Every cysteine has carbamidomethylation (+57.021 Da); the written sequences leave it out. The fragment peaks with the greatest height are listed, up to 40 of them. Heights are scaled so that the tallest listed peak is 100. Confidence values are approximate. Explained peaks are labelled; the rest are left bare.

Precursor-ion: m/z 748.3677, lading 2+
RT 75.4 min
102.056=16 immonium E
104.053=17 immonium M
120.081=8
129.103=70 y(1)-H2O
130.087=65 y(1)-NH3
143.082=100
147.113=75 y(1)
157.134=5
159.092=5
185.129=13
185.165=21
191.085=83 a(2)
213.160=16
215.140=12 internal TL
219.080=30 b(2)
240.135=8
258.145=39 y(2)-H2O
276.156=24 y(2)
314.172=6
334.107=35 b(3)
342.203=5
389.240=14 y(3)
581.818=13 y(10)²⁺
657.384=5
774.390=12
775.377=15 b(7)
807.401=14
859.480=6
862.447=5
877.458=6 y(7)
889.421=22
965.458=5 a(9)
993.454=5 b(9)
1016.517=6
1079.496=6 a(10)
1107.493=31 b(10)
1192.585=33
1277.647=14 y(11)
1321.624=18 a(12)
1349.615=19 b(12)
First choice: SMDATLRSMNLEK (high, 99%)
Modified residues: none
Molecular formula: C60H106N18O22S2
Error: +2.5 ppm
Backbone bonds with an ion: 8 of 12
Source protein: Charged multivesicular body protein 1B2 (Chmp1b2, Q9CQD4)
Observed mass: 1494.721 Da
Order not fixed by the main ion series: S1-M2, A4-L6, S8-M9

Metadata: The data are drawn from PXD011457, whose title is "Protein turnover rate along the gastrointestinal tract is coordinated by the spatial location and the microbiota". This sample is of Mus musculus origin. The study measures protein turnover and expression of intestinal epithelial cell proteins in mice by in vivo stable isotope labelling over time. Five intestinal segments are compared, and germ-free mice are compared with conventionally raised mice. Experimental condition: fraction: SAX fraction pH 11. The digestion used trypsin. Spectra were acquired by HCD fragmentation.